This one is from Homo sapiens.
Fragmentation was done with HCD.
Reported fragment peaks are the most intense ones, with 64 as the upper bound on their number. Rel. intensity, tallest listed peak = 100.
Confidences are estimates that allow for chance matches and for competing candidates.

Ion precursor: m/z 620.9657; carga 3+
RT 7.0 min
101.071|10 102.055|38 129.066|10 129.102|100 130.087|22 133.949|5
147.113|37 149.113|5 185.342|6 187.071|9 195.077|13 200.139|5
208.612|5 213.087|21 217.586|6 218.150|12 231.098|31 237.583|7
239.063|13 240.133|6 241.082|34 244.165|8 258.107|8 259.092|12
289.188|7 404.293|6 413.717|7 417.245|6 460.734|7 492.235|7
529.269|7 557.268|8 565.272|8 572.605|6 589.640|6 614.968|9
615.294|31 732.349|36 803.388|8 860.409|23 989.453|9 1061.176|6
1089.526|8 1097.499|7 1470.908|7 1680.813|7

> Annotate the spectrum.
y1 +K: 147.11
y2 +A: 218.15
y3 +A: 289.19
y4 +Q: 417.25
y7 +GEE: 732.35
y8 +A: 803.39
y9 +G: 860.41
y10 +E: 989.45
b2 +EE: 259.09
b10++: 565.27
y1-H2O: 129.10
y1-NH3: 130.09
y2-H2O: 200.14
b2-H2O: 241.08
b8-H2O++: 492.24
a1: 102.06
a2: 231.10
precursor-H2O+++: 614.97
precursor-NH3+++: 615.29
internal-GA: 129.07
internal-EG: 187.07
internal-EQ: 258.11
imm(Q): 101.07

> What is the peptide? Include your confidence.
EEEEKKVEGAGEEQAAK
Confidence: 99%

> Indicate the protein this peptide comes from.
Neurofilament light polypeptide (NEFL, P07196), residues 524 to 540.

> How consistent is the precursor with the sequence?
The calculated value is m/z 620.9656, and the resulting error is +0.2 ppm.